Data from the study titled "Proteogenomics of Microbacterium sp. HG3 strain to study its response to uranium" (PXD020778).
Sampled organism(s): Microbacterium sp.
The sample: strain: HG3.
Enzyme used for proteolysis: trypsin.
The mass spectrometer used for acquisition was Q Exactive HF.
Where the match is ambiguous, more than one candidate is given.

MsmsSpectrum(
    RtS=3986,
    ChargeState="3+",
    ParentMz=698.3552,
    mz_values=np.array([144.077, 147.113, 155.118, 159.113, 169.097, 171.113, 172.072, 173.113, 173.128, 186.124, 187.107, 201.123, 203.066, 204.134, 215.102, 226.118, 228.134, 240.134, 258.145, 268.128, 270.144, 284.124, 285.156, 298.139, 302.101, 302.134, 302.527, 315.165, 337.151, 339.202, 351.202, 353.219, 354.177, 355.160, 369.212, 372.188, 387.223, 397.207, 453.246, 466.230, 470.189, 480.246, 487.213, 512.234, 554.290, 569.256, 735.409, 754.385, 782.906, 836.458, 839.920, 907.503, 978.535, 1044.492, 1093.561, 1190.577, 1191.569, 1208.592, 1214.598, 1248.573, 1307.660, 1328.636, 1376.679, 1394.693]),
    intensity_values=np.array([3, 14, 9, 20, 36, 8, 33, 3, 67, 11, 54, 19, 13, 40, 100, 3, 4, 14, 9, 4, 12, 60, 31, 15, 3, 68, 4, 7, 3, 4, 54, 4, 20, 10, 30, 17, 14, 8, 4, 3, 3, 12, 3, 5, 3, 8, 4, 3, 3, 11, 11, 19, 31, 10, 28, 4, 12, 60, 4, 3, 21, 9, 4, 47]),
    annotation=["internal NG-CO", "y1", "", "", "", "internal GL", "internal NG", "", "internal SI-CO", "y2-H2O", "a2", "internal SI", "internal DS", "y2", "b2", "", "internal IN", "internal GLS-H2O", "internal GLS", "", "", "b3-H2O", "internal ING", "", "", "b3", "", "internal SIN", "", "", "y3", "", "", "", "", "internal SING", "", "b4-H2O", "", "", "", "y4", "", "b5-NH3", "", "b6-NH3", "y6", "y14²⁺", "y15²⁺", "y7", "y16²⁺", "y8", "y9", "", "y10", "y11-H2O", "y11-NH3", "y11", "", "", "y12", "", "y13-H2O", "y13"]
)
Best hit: VDSINGLSVDDAATRVEFGK (0.99)
Molecular formula: C89H145N25O33
Calculated monoisotopic mass: 2092.0437 Da
Matched intensity: 80%
Bond coverage: 17 of 19
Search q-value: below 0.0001
Protein: Transcription termination factor Rho (rho, A0A4Y4B8I8)
Location: 320-339
Neutral mass: 2092.044 Da
Order not fixed by the main ion series: V1-D2, R15-V16